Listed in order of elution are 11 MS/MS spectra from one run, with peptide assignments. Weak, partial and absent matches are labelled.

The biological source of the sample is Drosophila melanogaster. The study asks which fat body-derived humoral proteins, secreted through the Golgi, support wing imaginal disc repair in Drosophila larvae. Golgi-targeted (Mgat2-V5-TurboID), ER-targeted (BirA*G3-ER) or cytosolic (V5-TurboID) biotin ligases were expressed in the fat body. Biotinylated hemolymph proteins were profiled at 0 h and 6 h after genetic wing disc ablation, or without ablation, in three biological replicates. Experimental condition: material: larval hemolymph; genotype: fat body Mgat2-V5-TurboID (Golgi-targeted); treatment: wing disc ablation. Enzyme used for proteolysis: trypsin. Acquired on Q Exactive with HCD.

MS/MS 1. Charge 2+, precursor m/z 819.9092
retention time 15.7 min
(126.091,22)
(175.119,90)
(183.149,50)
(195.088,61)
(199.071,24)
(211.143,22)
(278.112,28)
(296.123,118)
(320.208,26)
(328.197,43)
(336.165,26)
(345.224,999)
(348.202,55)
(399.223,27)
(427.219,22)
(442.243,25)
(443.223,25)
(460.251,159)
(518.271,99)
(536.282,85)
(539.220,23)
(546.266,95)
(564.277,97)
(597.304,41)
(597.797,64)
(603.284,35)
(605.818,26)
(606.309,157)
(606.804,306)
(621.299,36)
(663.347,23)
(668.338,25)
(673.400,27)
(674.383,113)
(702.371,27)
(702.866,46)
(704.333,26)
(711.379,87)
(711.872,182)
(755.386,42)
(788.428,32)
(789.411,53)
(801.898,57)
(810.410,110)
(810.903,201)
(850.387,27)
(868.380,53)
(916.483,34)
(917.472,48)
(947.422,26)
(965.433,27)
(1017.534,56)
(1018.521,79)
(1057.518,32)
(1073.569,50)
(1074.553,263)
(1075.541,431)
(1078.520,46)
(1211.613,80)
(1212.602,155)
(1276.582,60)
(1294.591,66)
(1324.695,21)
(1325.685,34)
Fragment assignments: no assignments
Peptide: no confident match

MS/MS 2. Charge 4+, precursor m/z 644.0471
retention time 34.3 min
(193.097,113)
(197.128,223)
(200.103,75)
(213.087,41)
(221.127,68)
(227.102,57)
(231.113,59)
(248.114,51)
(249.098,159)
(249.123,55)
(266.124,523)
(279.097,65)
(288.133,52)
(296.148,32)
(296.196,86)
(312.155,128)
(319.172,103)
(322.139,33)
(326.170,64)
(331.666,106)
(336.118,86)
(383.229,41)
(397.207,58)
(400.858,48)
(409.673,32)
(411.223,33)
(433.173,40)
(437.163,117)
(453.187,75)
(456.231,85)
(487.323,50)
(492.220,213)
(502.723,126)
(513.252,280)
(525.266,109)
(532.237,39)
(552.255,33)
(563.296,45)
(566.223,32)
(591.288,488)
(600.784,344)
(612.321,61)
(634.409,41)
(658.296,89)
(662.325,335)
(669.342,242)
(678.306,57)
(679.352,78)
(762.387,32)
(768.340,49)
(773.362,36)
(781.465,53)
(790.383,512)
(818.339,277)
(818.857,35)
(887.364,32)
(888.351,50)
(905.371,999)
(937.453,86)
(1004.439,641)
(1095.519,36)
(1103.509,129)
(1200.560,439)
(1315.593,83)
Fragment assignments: 319.17 [y3 +GSR], 456.23 [y4 +H], 513.25 [y5 +G], 612.32 [y6 +V], 669.34 [y7 +G], 818.34 [y8 +C[+45.9877]], 409.67 [y8^2], 905.37 [y9 +S], 453.19 [y9^2], 1004.44 [y10 +V], 502.72 [y10^2], 1103.51 [y11 +V], 552.26 [y11^2], 1200.56 [y12 +P], 600.78 [y12^2], 400.86 [y12^3], 1315.59 [y13 +D], 658.30 [y13^2], 768.34 [y15^2 +GY], 818.86 [y16^2 +T], 266.12 [b2 +HQ], 492.22 [b4 +PE], 591.29 [b5 +V], 296.15 [b5^2], 662.33 [b6 +A], 331.67 [b6^2], 790.38 [b7 +Q], 937.45 [b8 +F], 1095.52 [b10 +TG], 326.17 [y7-H2O^2], 887.36 [y9-H2O], 888.35 [y9-NH3], 248.11 [b2-H2O], 249.10 [b2-NH3], 773.36 [b7-NH3], 678.31 [b12-H2O^2], 563.30 [a5], 762.39 [a7], 197.13 [internal-PV], 200.10 [internal-AQ], 213.09 [internal-DP], 221.13 [internal-FT-CO], 227.10 [internal-PE], 231.11 [internal-FT-H2O], 249.12 [internal-FT], 279.10 [internal-YD], 296.20 [internal-PVV], 312.16 [internal-DPV], 322.14 [internal-TGY], 336.12 [internal-GYD], 383.23 [internal-PVVS], 397.21 [internal-PEVA], 411.22 [internal-DPVV], 433.17 [internal-GYDP], 437.16 [internal-TGYD], 525.27 [internal-PEVAQ]
Peptide: HQPEVAQFTGYDPVVSC[+45.9877]GVGHGSR - good

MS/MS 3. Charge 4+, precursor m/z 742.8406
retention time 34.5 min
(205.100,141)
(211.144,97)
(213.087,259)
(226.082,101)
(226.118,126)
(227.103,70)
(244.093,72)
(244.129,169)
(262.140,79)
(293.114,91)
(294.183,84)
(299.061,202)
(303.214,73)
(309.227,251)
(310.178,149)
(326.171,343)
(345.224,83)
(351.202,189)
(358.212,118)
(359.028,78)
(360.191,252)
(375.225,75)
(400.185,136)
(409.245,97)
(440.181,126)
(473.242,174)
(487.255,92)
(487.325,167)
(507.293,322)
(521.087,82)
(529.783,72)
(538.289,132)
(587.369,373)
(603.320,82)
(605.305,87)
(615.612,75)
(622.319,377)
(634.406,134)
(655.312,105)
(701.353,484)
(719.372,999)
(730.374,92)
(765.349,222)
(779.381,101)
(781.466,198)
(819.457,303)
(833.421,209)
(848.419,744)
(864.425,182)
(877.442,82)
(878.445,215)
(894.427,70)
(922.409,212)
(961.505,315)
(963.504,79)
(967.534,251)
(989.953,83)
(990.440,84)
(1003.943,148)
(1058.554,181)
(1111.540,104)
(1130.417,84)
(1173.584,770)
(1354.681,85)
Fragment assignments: 294.18 [y2 +FK], 351.20 [y3 +G], 507.29 [y5 +GV], 622.32 [y6 +N[+0.9840]], 719.37 [y7 +P], 360.19 [y7^2], 833.42 [y8 +N], 244.13 [b2 +KD], 730.37 [b6], 877.44 [b7 +F], 1354.68 [b11], 922.41 [b16^2], 1003.94 [b17^2 +Y], 226.12 [b2-H2O], 227.10 [b2-NH3], 326.17 [internal-DPI], 358.21 [internal-PIF], 473.24 [internal-DPIF], 487.26 [internal-PIFE], 878.45 [b7 iso1]
Peptide: KDPIFEFKPDHPEGC[+45.9877]GYQNPN[+0.9840]GVGFK as its M+1 isotope - good

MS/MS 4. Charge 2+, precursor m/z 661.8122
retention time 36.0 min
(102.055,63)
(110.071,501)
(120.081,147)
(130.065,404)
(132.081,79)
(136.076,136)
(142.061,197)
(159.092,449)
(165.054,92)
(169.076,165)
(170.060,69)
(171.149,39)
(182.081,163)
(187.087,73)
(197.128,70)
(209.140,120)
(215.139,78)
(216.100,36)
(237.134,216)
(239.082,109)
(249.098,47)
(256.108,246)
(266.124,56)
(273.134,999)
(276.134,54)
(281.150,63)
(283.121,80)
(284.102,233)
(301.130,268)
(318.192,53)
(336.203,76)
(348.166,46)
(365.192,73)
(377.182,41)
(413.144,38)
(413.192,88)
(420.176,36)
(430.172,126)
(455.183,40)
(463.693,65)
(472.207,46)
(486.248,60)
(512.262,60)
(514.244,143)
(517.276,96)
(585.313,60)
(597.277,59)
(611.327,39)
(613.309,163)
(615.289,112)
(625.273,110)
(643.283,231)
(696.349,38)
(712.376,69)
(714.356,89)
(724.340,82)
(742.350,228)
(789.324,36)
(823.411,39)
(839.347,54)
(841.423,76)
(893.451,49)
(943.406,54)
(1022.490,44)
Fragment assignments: 182.08 [y1 +Y], 281.15 [y2 +V], 517.28 [y4 +HV], 893.45 [y7 +TFQ], 1022.49 [y8 +E], 301.13 [b2 +NW], 430.17 [b3 +E], 943.41 [b7], 472.21 [b7^2], 283.12 [b2-H2O], 284.10 [b2-NH3], 413.14 [b3-NH3], 789.32 [b6-NH3], 463.69 [b7-NH3^2], 273.13 [a2], 209.14 [internal-HV-CO], 237.13 [internal-HV], 266.12 [internal-QH], 276.13 [internal-FQ], 336.20 [internal-HVV], 365.19 [internal-QHV], 377.18 [internal-TFQ], 413.19 [internal-FQH], 512.26 [internal-FQHV], 514.24 [internal-TFQH], 102.06 [imm. E], 110.07 [imm. H], 120.08 [imm. F], 136.08 [imm. Y], 159.09 [imm. W]
Peptide: NWETFQHVVY - good

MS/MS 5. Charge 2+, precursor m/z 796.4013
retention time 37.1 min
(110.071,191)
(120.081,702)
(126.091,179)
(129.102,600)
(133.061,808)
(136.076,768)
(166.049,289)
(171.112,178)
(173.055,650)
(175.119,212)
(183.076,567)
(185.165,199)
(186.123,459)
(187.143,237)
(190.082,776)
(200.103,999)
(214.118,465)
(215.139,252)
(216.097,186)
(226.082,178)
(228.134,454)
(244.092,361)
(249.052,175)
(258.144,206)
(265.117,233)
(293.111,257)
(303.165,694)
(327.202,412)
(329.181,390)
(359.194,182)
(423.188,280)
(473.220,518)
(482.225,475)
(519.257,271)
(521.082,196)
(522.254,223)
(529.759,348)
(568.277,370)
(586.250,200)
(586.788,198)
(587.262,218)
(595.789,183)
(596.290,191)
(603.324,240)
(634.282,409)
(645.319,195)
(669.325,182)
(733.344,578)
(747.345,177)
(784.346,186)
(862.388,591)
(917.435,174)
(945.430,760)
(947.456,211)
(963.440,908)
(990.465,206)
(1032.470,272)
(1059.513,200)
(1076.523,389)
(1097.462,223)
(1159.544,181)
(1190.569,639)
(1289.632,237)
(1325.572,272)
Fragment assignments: 133.06 [y1 +N], 190.08 [y2 +G], 303.17 [y3 +L], 244.09 [b2 +NE], 519.26 [b4 +KF], 634.28 [b5 +D], 733.34 [b6 +V], 862.39 [b7 +E], 963.44 [b8 +T], 482.23 [b8^2], 1076.52 [b9 +I], 1190.57 [b10 +N], 595.79 [b10^2], 1289.63 [b11 +V], 645.32 [b11^2], 173.06 [y2-NH3], 226.08 [b2-H2O], 423.19 [b7-NH3^2], 945.43 [b8-H2O], 473.22 [b8-H2O^2], 529.76 [b9-H2O^2], 586.79 [b10-H2O^2], 216.10 [a2], 171.11 [internal-LG], 186.12 [internal-NV-CO], 187.14 [internal-TI-CO], 214.12 [internal-NV], 215.14 [internal-TI], 228.13 [internal-IN], 258.14 [internal-EK], 327.20 [internal-INV], 329.18 [internal-TIN], 120.08 [imm. F], 596.29 [b10^2 iso1]
Peptide: NEKFDVETINVLGN - firm

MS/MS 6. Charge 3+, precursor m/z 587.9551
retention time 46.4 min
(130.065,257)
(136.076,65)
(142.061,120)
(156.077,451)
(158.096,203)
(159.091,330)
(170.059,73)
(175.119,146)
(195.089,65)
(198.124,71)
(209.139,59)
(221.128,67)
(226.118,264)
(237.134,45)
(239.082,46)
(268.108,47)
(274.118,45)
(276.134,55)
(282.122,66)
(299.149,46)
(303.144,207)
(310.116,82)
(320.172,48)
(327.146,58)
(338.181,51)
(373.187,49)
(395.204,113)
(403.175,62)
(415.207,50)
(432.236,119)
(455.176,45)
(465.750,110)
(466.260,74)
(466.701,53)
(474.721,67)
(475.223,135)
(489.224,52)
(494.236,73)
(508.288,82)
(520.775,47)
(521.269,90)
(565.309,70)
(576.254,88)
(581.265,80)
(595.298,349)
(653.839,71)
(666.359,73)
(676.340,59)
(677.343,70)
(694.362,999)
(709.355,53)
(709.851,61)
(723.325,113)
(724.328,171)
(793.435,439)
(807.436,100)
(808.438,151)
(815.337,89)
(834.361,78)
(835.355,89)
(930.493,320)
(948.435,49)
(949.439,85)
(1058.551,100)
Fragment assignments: 175.12 [y1 +R], 432.24 [y3 +WA], 595.30 [y4 +Y], 694.36 [y5 +V], 793.44 [y6 +V], 930.49 [y7 +H], 465.75 [y7^2], 1058.55 [y8 +Q], 653.84 [y10^2 +TF], 327.15 [b2 +[+26.0157]-NW], 415.21 [y3-NH3], 677.34 [y5-NH3], 521.27 [y8-NH3^2], 709.36 [y11-H2O^2], 709.85 [y11-NH3^2], 310.12 [b2-NH3], 815.34 [b6-NH3], 299.15 [a2], 209.14 [internal-HV-CO], 237.13 [internal-HV], 276.13 [internal-FQ], 136.08 [imm. Y], 159.09 [imm. W]
Peptide: [+26.0157]-NWETFQHVVYWAR - fair

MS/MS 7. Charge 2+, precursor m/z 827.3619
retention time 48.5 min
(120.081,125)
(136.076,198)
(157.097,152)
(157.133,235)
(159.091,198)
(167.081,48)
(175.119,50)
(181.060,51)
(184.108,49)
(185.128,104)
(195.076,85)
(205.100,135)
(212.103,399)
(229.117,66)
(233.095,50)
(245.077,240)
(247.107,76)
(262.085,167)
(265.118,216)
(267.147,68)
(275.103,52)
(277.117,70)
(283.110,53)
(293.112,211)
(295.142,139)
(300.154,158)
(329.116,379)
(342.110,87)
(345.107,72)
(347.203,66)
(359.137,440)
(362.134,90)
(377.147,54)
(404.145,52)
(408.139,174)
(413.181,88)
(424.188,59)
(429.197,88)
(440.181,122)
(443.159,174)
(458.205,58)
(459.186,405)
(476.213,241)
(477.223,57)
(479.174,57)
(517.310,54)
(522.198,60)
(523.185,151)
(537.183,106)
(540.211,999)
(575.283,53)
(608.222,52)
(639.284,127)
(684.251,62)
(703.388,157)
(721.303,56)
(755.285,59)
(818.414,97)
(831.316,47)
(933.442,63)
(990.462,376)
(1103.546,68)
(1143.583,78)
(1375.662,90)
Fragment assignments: 329.12 [y2 +M[+15.9949]Y], 443.16 [y3 +N], 540.21 [y4 +P], 639.28 [y5 +V], 185.13 [b2 +AI], 300.15 [b3 +D], 429.20 [b4 +E], 721.30 [b6 +YE], 265.12 [y2-CH4SO], 476.21 [y4-CH4SO], 522.20 [y4-H2O], 523.19 [y4-NH3], 575.28 [y5-CH4SO], 157.13 [a2], 359.14 [internal-PNM[+15.9949]], 408.14 [internal-DEY], 424.19 [internal-EFF], 440.18 [internal-YEF], 458.21 [internal-VPNM[+15.9949]], 537.18 [internal-DEYE], 120.08 [imm. F], 136.08 [imm. Y]
Peptide: AIDEYEFFVPNM[+15.9949]Y - firm

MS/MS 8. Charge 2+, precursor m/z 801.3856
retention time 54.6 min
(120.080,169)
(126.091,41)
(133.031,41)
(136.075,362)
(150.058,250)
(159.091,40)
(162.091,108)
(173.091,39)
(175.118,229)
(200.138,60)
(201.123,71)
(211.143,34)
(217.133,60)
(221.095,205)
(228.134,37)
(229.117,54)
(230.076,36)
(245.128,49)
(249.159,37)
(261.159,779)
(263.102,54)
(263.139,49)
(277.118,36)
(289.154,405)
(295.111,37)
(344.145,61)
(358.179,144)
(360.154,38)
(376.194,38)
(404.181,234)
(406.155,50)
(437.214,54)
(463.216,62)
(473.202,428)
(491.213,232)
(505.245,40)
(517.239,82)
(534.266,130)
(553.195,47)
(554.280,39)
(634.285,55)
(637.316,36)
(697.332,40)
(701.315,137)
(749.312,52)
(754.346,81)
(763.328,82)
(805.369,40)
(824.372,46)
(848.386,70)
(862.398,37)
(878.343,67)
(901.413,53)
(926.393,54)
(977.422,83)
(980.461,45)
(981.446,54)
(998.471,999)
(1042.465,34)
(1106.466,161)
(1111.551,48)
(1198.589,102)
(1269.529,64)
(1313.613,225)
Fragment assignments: 175.12 [y1 +R], 437.21 [y3 +FD], 534.27 [y4 +P], 697.33 [y5 +Y], 754.35 [y6 +G], 901.41 [y7 +F], 998.47 [y8 +P], 1111.55 [y9 +L], 1198.59 [y10 +S], 1313.61 [y11 +D], 289.15 [b2 +[+26.0157]-YV], 404.18 [b3 +D], 491.21 [b4 +S], 517.24 [y4-NH3], 980.46 [y8-H2O], 981.45 [y8-NH3], 473.20 [b4-H2O], 162.09 [a1], 261.16 [a2], 463.22 [a4], 201.12 [internal-SL], 211.14 [internal-LP], 217.13 [internal-PF-CO], 245.13 [internal-PF], 263.10 [internal-FD], 360.15 [internal-PFD], 120.08 [imm. F], 136.08 [imm. Y]
Peptide: [+26.0157]-YVDSLPFGYPFDR - good

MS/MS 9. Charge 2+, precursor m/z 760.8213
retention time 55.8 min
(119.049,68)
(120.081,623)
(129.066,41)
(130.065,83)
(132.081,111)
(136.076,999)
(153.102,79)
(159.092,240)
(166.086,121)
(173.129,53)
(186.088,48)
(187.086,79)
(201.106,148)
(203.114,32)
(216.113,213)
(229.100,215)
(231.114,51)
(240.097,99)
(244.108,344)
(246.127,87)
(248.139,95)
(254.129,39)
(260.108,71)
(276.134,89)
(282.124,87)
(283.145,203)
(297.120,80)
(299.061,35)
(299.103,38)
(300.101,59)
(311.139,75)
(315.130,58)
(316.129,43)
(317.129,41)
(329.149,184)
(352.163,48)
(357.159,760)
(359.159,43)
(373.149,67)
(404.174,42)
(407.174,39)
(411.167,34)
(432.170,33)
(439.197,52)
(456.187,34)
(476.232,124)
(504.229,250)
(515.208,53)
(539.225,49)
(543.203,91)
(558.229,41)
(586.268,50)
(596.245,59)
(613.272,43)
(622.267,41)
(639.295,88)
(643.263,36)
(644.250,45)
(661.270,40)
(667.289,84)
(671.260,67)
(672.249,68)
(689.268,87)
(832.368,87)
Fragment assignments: 166.09 [y1 +F], 329.15 [y2 +Y], 832.37 [y6], 244.11 [b2 +GW], 373.15 [b3 +E], 558.23 [b5 +QG], 689.27 [b6 +M], 311.14 [y2-H2O], 586.27 [y4-H2O], 671.26 [b6-H2O], 672.25 [b6-NH3], 216.11 [a2], 186.09 [internal-QG], 201.11 [internal-MP-CO], 229.10 [internal-MP], 248.14 [internal-QF-CO], 260.11 [internal-MQ], 276.13 [internal-QF], 297.12 [internal-EQG-H2O], 315.13 [internal-EQG], 316.13 [internal-WE], 317.13 [internal-QGM], 357.16 [internal-PMQ], 407.17 [internal-MQF], 439.20 [internal-QFY], 504.23 [internal-PMQF], 667.29 [internal-PMQFY], 120.08 [imm. F], 136.08 [imm. Y], 159.09 [imm. W]
Peptide: GWEQGMPMQFYF - firm

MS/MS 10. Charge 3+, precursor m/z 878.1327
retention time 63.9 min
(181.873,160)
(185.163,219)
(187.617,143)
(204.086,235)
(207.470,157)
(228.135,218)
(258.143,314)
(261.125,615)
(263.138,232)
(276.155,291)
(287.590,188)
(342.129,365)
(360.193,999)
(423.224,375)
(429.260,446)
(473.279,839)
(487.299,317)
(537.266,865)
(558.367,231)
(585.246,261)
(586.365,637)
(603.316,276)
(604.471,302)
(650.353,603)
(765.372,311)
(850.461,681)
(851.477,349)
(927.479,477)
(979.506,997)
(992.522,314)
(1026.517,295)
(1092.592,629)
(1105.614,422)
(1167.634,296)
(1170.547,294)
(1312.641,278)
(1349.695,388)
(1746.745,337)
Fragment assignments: 276.16 [y2 +EK], 423.22 [y3 +F], 537.27 [y4 +N], 650.35 [y5 +I], 850.46 [y7 +SI], 979.51 [y8 +E], 1092.59 [y9 +L], 1349.70 [y11 +EQ], 261.13 [b2 +M[+15.9949]L], 360.19 [b3 +V], 473.28 [b4 +L], 586.37 [b5 +L], 927.48 [b8 +PDE], 258.14 [y2-H2O], 558.37 [a5], 228.14 [internal-IN], 342.13 [internal-PDE]
Peptide: M[+15.9949]LVLLPDEVSGLEQLESIINFEK - firm

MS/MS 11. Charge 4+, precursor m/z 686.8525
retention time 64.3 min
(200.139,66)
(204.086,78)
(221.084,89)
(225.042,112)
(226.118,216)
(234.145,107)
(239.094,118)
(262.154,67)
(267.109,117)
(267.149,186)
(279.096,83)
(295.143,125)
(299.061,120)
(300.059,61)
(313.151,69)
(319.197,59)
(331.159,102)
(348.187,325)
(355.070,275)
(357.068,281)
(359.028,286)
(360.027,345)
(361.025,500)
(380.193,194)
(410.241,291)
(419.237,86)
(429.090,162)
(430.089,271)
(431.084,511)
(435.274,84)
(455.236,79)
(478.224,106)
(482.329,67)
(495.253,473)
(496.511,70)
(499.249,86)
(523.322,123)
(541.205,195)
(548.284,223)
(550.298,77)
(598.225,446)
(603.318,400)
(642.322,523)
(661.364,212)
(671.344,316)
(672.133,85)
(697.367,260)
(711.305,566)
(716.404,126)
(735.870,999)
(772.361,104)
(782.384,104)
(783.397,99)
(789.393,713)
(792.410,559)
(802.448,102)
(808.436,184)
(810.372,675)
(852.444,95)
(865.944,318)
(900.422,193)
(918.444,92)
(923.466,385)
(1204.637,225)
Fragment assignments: 234.15 [y2 +SK], 348.19 [y3 +N], 495.25 [y4 +F], 642.32 [y5 +F], 789.39 [y6 +F], 716.40 [y18^3], 541.21 [b4], 598.23 [b5 +G], 711.31 [b6 +L], 810.37 [b7 +V], 923.47 [b8 +L], 1204.64 [b11 +PAI], 671.34 [b12^2 +H], 735.87 [b13^2 +E], 792.41 [b14^2 +I], 865.94 [b15^2 +F], 331.16 [y3-NH3], 478.22 [y4-NH3], 313.15 [y5-NH3^2], 772.36 [y6-NH3], 900.42 [y7-NH3], 499.25 [y8-NH3^2], 783.40 [b14-H2O^2], 782.38 [a7], 226.12 [internal-PQ], 267.11 [internal-HE], 267.15 [internal-FF-CO], 295.14 [internal-FF], 380.19 [internal-IHE], 419.24 [internal-PAIH], 455.24 [internal-FHGL], 548.28 [internal-PAIHE], 661.36 [internal-PAIHEI]
Peptide: [+26.0157]-DDFHGLVLPAIHEIFPQFFFNSK - fair